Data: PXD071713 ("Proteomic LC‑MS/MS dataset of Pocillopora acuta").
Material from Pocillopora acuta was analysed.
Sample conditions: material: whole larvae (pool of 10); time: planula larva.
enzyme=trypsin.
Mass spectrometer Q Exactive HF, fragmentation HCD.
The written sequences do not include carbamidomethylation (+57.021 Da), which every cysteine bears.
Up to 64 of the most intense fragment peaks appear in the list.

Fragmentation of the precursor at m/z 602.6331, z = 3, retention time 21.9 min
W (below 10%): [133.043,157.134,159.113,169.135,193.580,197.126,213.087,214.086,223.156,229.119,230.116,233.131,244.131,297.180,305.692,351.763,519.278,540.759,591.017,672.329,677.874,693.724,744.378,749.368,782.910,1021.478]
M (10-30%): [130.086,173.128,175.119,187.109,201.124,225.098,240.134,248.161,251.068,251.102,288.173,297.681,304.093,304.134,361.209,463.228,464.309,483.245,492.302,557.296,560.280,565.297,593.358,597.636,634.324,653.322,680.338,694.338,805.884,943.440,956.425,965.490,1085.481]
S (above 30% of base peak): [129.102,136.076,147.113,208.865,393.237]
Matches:
#1 RVHVTQEDFEM[+15.9949]AVTK (99%)
Modifications: oxidation on M11
Share of listed intensity explained: 40%
Bonds covered: 10 of 14
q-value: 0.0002
Precursor neutral mass: 1804.877 Da
Fragment annotation: 147.113 [y1], 248.161 [y2], 565.297 [y5], 694.338 [y6], 956.425 [y8], 1085.481 [y9], 393.237 [b3], 492.302 [b4], 593.358 [b5], 297.180 [b5²⁺], 361.209 [b6²⁺], 965.490 [b8], 483.245 [b8²⁺], 129.102 [y1-H2O], 130.086 [y1-NH3], 201.124 [y4-NH3²⁺], 288.173 [b5-H2O²⁺], 464.309 [a4]